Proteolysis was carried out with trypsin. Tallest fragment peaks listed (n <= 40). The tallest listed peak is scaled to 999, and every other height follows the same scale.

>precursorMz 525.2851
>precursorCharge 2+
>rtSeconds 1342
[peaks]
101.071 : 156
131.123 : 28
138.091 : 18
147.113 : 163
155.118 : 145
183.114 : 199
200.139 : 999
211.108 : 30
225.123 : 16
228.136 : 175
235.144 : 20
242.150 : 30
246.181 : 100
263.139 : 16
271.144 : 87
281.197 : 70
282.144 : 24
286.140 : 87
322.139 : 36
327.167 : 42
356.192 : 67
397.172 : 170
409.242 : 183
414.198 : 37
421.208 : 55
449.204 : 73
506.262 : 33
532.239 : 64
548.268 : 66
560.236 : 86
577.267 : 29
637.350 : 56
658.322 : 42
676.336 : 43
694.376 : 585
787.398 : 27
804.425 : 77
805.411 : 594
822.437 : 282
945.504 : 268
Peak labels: 101.07 (Q immonium); 147.11 (y(1)); 200.14 (a(2)); 211.11 (b(2)-NH3); 228.14 (b(2)); 235.14 (internal YV-CO); 242.15 (internal LQ); 246.18 (y(2)); 263.14 (internal YV); 286.14 (internal GLD); 356.19 (b(3)); 409.24 (y(3)); 414.20 (internal QGLD); 449.20 (internal GLDY); 506.26 (y(4)-H2O); 637.35 (y(5)); 694.38 (y(6)); 804.43 (y(7)-H2O); 805.41 (y(7)-NH3); 822.44 (y(7))
Proposed sequence: NLQGLDYVK
Certainty: 99%
PTMs: none; Molecular formula: C47H76N12O15; Mass error: +0.3 ppm; Backbone bonds with an ion: 6 of 8; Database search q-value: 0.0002; Observed mass: 1048.556 Da